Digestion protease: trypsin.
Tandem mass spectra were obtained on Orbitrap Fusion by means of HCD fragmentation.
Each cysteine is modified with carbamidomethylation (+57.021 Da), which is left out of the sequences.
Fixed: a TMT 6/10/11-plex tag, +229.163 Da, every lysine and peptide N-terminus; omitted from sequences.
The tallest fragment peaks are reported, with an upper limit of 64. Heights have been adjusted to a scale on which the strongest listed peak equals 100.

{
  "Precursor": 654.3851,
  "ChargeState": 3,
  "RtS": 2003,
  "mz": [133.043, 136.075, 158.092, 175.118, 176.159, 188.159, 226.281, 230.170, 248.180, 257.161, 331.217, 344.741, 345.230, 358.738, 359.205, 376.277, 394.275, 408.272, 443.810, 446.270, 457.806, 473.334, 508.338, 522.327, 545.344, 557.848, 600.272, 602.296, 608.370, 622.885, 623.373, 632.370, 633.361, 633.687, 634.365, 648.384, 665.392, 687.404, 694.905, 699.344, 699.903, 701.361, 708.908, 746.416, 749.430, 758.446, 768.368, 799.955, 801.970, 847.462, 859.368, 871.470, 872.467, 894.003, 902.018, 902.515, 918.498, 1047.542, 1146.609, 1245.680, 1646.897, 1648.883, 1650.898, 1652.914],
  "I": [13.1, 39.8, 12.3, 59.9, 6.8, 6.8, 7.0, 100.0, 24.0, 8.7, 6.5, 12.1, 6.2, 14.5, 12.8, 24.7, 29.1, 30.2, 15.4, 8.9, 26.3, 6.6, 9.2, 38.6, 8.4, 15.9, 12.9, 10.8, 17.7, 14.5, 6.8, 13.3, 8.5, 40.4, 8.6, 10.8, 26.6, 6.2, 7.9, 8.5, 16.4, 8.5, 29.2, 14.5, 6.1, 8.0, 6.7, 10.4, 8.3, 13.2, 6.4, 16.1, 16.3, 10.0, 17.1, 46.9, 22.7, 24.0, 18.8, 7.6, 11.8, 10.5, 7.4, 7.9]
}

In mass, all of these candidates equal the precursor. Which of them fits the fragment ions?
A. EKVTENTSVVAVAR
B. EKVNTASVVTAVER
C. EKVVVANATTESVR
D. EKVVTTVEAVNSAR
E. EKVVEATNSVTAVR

Chosen: E (EKVVEATNSVTAVR).

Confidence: confident
Assignments: y1 175.12 | y4 446.27 | y5 545.34 | y6 632.37 | y7 746.42 | y8 847.46 | y9 918.50 | y10 1047.54 | y11 1146.61 | y12 1245.68 | y13++ 801.97 | b2++ 358.74 | b3++ 408.27 | b4++ 457.81 | b5++ 522.33 | b6++ 557.85 | b7++ 608.37 | b8++ 665.39 | b9++ 708.91 | b10++ 758.45 | y1-NH3 158.09 | y2-NH3 257.16 | b9-H2O++ 699.90 | b10-H2O++ 749.43 | b11-H2O++ 799.96 | a1 331.22 | p-H2O+++ 648.38 | cleaved tag 230.17